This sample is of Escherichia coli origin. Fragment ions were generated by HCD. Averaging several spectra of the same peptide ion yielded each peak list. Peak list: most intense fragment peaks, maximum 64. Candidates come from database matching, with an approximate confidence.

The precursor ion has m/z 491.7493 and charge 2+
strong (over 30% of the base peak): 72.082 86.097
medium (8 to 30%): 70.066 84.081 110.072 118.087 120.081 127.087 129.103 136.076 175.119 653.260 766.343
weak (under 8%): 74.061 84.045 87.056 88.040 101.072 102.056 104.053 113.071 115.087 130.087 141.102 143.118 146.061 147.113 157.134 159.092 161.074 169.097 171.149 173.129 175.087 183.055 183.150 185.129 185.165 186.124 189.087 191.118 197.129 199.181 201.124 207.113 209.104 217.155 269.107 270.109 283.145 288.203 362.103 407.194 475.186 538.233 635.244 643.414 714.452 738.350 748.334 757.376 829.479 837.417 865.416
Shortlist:
#1 KYDMDLVV, almost certain
Matched intensity: 57% | Source protein: Universal stress protein A (uspA, P0AED0) | Residues: 101-108
Assigned peaks: y1+ 118.09; y2+ 217.16; b3+ 407.19; b4+ 538.23; b5+ 653.26; b6+ 766.34; b7+ 865.42; b5-H2O+ 635.24; b6-H2O+ 748.33; a6+ 738.35; a7+ 837.42; internal DMD 362.10; internal DMDL 475.19; imm. V 72.08; imm. K-NH3 84.08; imm. L/I 86.10; imm. D 88.04; imm. M 104.05; imm. Y 136.08